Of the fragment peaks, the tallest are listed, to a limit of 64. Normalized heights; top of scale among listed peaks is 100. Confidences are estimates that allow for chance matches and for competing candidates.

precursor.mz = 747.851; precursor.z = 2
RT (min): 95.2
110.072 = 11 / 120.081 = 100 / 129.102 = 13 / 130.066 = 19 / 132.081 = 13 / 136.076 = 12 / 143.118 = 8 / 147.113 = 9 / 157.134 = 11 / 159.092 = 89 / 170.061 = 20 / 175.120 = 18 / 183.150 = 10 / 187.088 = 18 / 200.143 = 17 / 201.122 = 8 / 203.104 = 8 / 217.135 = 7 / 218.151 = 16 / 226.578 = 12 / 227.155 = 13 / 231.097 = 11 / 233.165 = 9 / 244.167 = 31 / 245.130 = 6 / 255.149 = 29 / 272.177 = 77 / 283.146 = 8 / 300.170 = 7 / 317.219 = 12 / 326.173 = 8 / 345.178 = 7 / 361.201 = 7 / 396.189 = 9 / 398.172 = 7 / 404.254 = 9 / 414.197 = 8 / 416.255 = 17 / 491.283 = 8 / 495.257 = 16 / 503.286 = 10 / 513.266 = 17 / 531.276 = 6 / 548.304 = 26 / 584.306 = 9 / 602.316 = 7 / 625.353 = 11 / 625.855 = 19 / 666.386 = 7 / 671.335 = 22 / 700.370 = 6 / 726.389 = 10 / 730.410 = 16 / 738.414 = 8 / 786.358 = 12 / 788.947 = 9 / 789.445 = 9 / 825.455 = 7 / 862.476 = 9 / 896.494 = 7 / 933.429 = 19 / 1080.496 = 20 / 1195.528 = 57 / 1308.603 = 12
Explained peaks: 120.08 -> immonium F | 159.09 -> immonium W | 272.18 -> a(2) | 1195.53 -> y(8) | 671.34 -> y(4) | 1080.50 -> y(7) | 933.43 -> y(6) | 175.12 -> y(1) | 1308.60 -> y(9) | 136.08 -> immonium Y | 786.36 -> y(5) | 300.17 -> b(2) | 361.20 -> y(2)
Leading candidate: WIDFFDFYWR (99%)
Share of listed intensity explained: 43%
Protein: NAD(P)H-quinone oxidoreductase chain 4, chloroplastic (ndhD, P26288)
Protein positions: 70-79
Taxon: Arabidopsis thaliana
Neutral mass: 1493.687 Da

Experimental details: The sample was taken from Arabidopsis thaliana. Recorded for this sample: strain: Col-0; genotype: wild type; treatment: 15N metabolic labelling. Proteins were proteolysed with trypsin. The fragmentation method was HCD, and the measurements were made on Orbitrap Exploris 240.